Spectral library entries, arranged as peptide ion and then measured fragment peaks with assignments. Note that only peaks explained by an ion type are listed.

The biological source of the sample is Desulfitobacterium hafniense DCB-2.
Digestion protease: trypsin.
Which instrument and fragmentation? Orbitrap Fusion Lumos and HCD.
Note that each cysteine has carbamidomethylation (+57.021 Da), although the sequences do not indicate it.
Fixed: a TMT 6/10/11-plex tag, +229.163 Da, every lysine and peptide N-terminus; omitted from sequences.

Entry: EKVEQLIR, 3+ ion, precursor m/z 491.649
101.07 ... 4% [immonium Q]
112.09 ... 3% [immonium R-NH3]
157.11 ... 2% [y1-H2O]
158.09 ... 12% [y1-NH3]
175.12 ... 77% [y1]
230.17 ... 31% [cleaved tag]
271.18 ... 9% [y2-NH3]
288.21 ... 6% [y2]
331.22 ... 6% [a1]
357.18 ... 2% [VEQ internal]
358.74 ... 11% [b2²⁺]
359.22 ... 10% [b1]
384.27 ... 2% [y3-NH3]
401.29 ... 6% [y3]
408.28 ... 15% [b3²⁺]
472.80 ... 57% [b4²⁺]
485.98 ... 4% [parent-NH3³⁺]
512.33 ... 3% [y4-NH3]
529.35 ... 19% [y4]
536.83 ... 100% [b5²⁺]
557.87 ... 11% [y7²⁺]
584.86 ... 2% [b6-NH3²⁺]
586.38 ... 3% [KVE internal]
593.37 ... 36% [b6²⁺]
757.47 ... 10% [y6]
944.59 ... 4% [b4]
1072.65 ... 4% [b5]
Reliability: 99%

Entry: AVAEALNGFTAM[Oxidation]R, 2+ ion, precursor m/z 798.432
112.09 ... 3% [immonium R-NH3]
120.08 ... 10% [immonium F]
158.09 ... 8% [y1-NH3]
175.12 ... 25% [y1]
230.17 ... 54% [cleaved tag]
258.16 ... 4% [y2-CH4SO]
272.13 ... 5% [AEA internal]
273.21 ... 27% [a1]
288.14 ... 3% [GFT-H2O internal]
300.16 ... 2% [VAE internal]
301.21 ... 53% [b1]
305.13 ... 2% [y2-NH3]
306.15 ... 3% [GFT internal]
319.14 ... 4% [NGF internal]
329.20 ... 5% [y3-CH4SO]
371.20 ... 2% [VAEA internal]
372.28 ... 19% [a2]
385.21 ... 2% [AEAL internal]
400.28 ... 35% [b2]
430.24 ... 5% [y4-CH4SO]
443.32 ... 5% [a3]
471.32 ... 25% [b3]
572.37 ... 10% [a4]
577.31 ... 3% [y5-CH4SO]
600.36 ... 52% [b4]
634.34 ... 8% [y6-CH4SO]
643.40 ... 7% [a5]
653.39 ... 2% [b5-H2O]
671.40 ... 61% [b5]
748.38 ... 9% [y7-CH4SO]
756.49 ... 5% [a6]
766.43 ... 100% [parent-CH4SO²⁺]
784.48 ... 31% [b6]
861.46 ... 9% [y8-CH4SO]
870.53 ... 8% [a7]
898.53 ... 18% [b7]
932.50 ... 29% [y9-CH4SO]
955.55 ... 24% [b8]
1061.55 ... 15% [y10-CH4SO]
1074.62 ... 12% [a9]
1102.62 ... 9% [b9]
1132.58 ... 39% [y11-CH4SO]
1175.67 ... 2% [a10]
1185.66 ... 2% [b10-H2O]
1203.67 ... 5% [b10]
1231.65 ... 30% [y12-CH4SO]
1274.70 ... 3% [b11]
Reliability: 99%

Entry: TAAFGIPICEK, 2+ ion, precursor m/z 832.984
120.08 ... 1% [immonium F]
133.04 ... 1% [immonium C(cam)]
183.15 ... 6% [IP-CO internal]
211.15 ... 4% [IP internal]
230.17 ... 45% [cleaved tag]
276.14 ... 2% [AFG internal]
290.08 ... 2% [CE internal]
303.23 ... 10% [a1]
331.22 ... 21% [b1]
347.17 ... 3% [AAFG internal]
371.18 ... 6% [PIC internal]
374.26 ... 9% [a2]
376.28 ... 19% [y1]
384.25 ... 3% [b2-H2O]
402.26 ... 31% [b2]
438.25 ... 1% [y5²⁺]
445.30 ... 10% [a3]
473.30 ... 39% [b3]
487.31 ... 1% [y2-H2O]
500.22 ... 4% [PICE internal]
505.32 ... 10% [y2]
592.37 ... 10% [a4]
620.37 ... 30% [b4]
648.33 ... 1% [y3-NH3]
649.39 ... 4% [a5]
659.38 ... 2% [b5-H2O]
665.36 ... 32% [y3]
677.39 ... 94% [b5]
762.48 ... 27% [a6]
772.46 ... 1% [b6-H2O]
778.44 ... 7% [y4]
790.47 ... 35% [b6]
823.98 ... 1% [parent-H2O²⁺]
857.48 ... 3% [y5-H2O]
875.49 ... 100% [y5]
887.53 ... 2% [b7]
972.62 ... 1% [a8]
988.58 ... 5% [y6]
1000.61 ... 3% [b8]
1045.60 ... 11% [y7]
1192.67 ... 8% [y8]
1263.71 ... 4% [y9]
1289.69 ... 1% [b10]
1334.75 ... 3% [y10]
Reliability: 99%

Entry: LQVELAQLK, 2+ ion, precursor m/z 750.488
101.07 ... 2% [immonium Q]
200.14 ... 2% [QV-CO internal]
228.14 ... 3% [QV internal]
229.12 ... 2% [VE internal]
230.17 ... 100% [cleaved tag]
242.15 ... 2% [QL internal]
313.19 ... 4% [LAQ internal]
315.26 ... 24% [a1]
343.26 ... 41% [b1]
357.18 ... 4% [QVE internal]
376.28 ... 40% [y1]
443.32 ... 9% [a2]
470.26 ... 3% [QVEL internal]
471.32 ... 59% [b2]
489.36 ... 25% [y2]
542.39 ... 16% [a3]
570.39 ... 17% [b3]
600.40 ... 5% [y3-NH3]
617.42 ... 23% [y3]
671.43 ... 11% [y4-NH3]
688.46 ... 27% [y4]
699.43 ... 65% [b4]
741.48 ... 3% [parent-H2O²⁺]
741.97 ... 8% [parent-NH3²⁺]
784.52 ... 8% [y5-NH3]
801.55 ... 27% [y5]
812.51 ... 44% [b5]
855.55 ... 3% [a6]
883.55 ... 26% [b6]
912.58 ... 5% [y6-H2O]
930.59 ... 21% [y6]
983.62 ... 6% [a7]
1011.61 ... 37% [b7]
1029.66 ... 17% [y7]
1124.70 ... 11% [b8]
1140.69 ... 6% [y8-NH3]
1157.72 ... 17% [y8]
Reliability: 99%